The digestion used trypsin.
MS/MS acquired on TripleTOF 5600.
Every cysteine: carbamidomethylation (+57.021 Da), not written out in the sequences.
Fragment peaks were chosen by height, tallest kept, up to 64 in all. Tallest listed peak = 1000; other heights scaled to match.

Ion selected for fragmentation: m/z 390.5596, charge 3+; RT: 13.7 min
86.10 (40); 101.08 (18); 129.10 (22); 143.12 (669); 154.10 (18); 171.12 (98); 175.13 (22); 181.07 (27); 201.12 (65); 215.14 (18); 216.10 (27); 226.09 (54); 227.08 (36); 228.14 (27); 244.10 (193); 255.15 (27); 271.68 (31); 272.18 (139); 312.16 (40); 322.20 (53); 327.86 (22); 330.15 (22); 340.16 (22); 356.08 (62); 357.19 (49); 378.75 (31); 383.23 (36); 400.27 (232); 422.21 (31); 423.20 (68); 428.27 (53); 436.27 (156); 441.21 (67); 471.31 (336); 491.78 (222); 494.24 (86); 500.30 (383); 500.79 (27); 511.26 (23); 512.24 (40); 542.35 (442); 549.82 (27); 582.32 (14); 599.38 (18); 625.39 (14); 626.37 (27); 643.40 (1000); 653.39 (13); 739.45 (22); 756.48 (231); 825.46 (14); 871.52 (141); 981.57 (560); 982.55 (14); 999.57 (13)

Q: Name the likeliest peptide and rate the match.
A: AVQDITAAKPR - high

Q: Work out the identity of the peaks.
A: y2+ +PR = 272.18; y3+ +K = 400.27; y4+ +A = 471.31; y5+ +A = 542.35; y5++ = 271.68; y6+ +T = 643.40; y6++ = 322.20; y7+ +I = 756.48; y7++ = 378.75; y8+ +D = 871.52; y9+ +Q = 999.57; y10++ +V = 549.82; b2+ +AV = 171.12; y2-NH3+ = 255.15; y6-H2O+ = 625.39; y6-NH3+ = 626.37; y7-NH3+ = 739.45; y9-H2O+ = 981.57; y9-NH3+ = 982.55; y9-NH3++ = 491.78; a2+ = 143.12

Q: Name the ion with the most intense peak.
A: The peak at m/z 643.40 belongs to y6+, i.e. the last 6 residues (TAAKPR), charge 1+.

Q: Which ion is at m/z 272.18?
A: m/z 272.18 is due to y2+, that is, the last 2 residues (PR), charge 1+.

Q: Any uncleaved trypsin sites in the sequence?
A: None were missed.